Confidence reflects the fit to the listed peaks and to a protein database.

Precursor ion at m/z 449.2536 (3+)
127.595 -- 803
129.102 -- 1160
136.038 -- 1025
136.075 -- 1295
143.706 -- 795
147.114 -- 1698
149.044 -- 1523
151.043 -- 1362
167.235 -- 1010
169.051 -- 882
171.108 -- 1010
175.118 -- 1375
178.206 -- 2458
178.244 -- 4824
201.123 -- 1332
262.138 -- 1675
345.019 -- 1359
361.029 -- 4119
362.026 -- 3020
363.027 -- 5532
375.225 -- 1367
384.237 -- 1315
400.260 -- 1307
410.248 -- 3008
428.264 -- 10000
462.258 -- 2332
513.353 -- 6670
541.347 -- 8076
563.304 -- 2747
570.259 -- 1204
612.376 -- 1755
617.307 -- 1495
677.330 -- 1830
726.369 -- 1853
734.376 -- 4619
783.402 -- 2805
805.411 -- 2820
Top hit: RLGTIAGNTSLDK
Match confidence: 99%
PTMs: none
Elemental formula: C56H100N18O20
Monoisotopic mass: 1344.7361 Da
Matched intensity: 53%
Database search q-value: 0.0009
Protein match: Uncharacterized protein (I4F81_010315, A0ACC3CDF9)
Residues: 41-53
Termini: one end was not made by the enzyme
Order not fixed by the main ion series: R1-T4, G7-N8
Marked peaks: 129.102 y1-H2O | 147.114 y1 | 201.123 internal-SL | 262.138 y2 | 375.225 y3 | 410.248 b4-H2O | 428.264 b4 | 462.258 y4 | 513.353 a5 | 541.347 b5 | 563.304 y5 | 612.376 b6 | 734.376 y7 | 805.411 y8

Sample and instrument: The sample comes from Pyropia haitanensis. The sample: material: thalli; treatment: hydrated (control). Proteins were proteolysed with trypsin. Acquisition details: instrument Orbitrap Fusion Lumos, fragmentation HCD.